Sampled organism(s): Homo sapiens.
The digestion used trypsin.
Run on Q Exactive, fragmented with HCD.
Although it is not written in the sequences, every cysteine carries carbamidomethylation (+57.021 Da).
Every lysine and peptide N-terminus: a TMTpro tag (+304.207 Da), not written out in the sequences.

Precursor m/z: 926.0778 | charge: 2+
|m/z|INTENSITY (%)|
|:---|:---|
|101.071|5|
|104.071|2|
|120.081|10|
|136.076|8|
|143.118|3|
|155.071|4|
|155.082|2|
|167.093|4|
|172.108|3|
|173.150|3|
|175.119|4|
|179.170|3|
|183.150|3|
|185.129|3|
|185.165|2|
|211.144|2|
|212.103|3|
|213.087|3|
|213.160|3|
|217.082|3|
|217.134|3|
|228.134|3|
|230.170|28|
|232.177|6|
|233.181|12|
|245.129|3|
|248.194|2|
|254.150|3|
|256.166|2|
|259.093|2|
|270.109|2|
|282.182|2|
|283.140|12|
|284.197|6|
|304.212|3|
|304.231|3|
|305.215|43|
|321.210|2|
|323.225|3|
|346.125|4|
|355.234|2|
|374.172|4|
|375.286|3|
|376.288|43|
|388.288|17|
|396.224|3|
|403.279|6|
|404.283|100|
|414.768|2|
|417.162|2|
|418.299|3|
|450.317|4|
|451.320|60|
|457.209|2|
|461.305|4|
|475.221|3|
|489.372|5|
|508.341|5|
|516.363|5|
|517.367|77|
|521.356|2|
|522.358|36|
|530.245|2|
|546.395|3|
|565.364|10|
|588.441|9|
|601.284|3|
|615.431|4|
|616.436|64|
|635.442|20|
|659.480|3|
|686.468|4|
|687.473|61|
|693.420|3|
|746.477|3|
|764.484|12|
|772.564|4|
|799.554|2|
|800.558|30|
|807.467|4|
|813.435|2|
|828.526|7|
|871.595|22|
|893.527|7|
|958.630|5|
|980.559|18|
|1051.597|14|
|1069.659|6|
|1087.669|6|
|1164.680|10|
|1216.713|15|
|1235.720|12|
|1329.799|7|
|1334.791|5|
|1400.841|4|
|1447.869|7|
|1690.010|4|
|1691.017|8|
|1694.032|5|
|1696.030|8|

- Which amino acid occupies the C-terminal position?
  That is lysine (K).

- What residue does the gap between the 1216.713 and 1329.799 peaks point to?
  The spacing of 113.086 matches leucine or isoleucine (L/I), whose residue mass is 113.084.

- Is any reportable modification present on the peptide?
  Negative.

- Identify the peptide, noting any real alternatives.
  {"VLVALASEELAK": 0.99}

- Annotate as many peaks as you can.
  185.13 → int(AL)
185.17 → int(LV-CO)
213.16 → int(LV)
217.08 → int(SE)
256.17 → int(ALA)
259.09 → int(EE)
284.20 → int(LVA)
305.22 → cleaved tag
346.13 → int(SEE)
355.23 → int(VALA)
376.29 → a1
404.28 → b1
417.16 → int(ASEE)
451.32 → y1
489.37 → a2
517.37 → b2
522.36 → y2
588.44 → a3
616.44 → b3
635.44 → y3
659.48 → a4
687.47 → b4
746.48 → y4-H2O
764.48 → y4
772.56 → a5
800.56 → b5
871.60 → b6
893.53 → y5
958.63 → b7
980.56 → y6
1051.60 → y7
1069.66 → b8-H2O
1087.67 → b8
1164.68 → y8
1216.71 → b9
1235.72 → y9
1329.80 → b10
1334.79 → y10
1400.84 → b11
1447.87 → y11